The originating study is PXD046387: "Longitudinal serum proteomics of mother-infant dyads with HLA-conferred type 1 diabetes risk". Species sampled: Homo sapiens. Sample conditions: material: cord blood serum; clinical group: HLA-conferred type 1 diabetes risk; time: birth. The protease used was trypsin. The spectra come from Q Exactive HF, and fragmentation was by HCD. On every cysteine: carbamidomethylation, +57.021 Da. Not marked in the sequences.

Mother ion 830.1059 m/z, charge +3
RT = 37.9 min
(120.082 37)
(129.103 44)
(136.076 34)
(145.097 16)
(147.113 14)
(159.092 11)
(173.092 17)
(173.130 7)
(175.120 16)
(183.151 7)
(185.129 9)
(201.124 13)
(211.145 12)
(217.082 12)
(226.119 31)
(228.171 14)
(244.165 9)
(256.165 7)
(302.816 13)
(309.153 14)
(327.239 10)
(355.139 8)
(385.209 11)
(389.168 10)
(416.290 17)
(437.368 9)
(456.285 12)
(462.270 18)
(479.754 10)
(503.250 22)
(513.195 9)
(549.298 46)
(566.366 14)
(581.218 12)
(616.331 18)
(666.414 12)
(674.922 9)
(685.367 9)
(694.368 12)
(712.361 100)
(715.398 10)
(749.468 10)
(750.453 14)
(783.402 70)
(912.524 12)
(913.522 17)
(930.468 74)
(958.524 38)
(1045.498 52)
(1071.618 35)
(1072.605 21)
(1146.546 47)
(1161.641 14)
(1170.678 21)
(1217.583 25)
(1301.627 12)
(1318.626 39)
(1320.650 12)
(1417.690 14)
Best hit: VKVEPLYELVTATDFAYSSTVR (near certain, 99%)
Modified residues: none; Theoretical neutral mass: 2487.2897 Da; Precursor mass error: +2.5 ppm; Matched intensity: 68%; Cleavages seen: 16 of 21; Organism: Homo sapiens
Fragment matches: 120.082 [immonium F]; 136.076 [immonium Y]; 145.097 [int. TA-CO]; 173.092 [int. TA]; 173.130 [int. VT-CO]; 175.120 [y1]; 201.124 [int. VT]; 211.145 [b2-NH3]; 217.082 [int. TD]; 228.171 [b2]; 327.239 [b3]; 389.168 [int. TATD]; 456.285 [b4]; 462.270 [y4]; 503.250 [int. EPLY]; 549.298 [y5]; 616.331 [int. PLYEL]; 666.414 [b6]; 712.361 [y6]; 783.402 [y7]; 930.468 [y8]; 958.524 [b8]; 1045.498 [y9]; 1071.618 [b9]; 1146.546 [y10]; 1170.678 [b10]; 1217.583 [y11]; 1318.626 [y12]; 1417.690 [y13]